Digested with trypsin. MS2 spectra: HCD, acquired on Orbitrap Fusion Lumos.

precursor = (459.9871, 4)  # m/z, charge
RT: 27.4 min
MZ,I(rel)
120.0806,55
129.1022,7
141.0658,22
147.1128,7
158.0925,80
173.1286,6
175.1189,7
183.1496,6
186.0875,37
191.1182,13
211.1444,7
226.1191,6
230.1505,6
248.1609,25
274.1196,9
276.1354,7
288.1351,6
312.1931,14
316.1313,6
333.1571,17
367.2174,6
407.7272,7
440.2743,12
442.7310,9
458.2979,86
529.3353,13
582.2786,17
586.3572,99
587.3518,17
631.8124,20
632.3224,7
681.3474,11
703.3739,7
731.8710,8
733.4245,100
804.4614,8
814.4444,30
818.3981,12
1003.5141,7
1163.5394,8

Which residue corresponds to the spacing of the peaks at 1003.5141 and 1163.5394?
They sit 160.0253 apart, and that matches cysteine (C) with carbamidomethylation (residue mass 160.0306).

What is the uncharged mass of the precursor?
With 1.00728 as the proton mass, (m/z − 1.00728) × 4 = 1835.919 Da.

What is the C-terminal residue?
R, arginine.

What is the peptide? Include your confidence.
VGAFTVVC[Carbamidomethyl]K[Carbamidomethyl]DAEEAKR (90%)

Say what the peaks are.
120.0806 = imm F, 129.1022 = a2, 158.0925 = y1-NH3, 175.1189 = y1, 276.1354 = GAF internal, 582.2786 = y9(2+), 631.8124 = y10(2+), 681.3474 = y11(2+), 703.3739 = y6, 731.8710 = y12(2+), 818.3981 = y7, 1003.5141 = y8, 1163.5394 = y9

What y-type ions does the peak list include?
y1, y6, y7, y8, y9, y10, y11 and y12.

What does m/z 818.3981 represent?
That's y7 at m/z 818.3981, in other words the last 7 residues (DAEEAKR), charge 1+.

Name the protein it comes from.
Aspartate aminotransferase, mitochondrial (Got2, P05202), residues 288 to 303.

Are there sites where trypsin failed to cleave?
Missed after K15; count 1.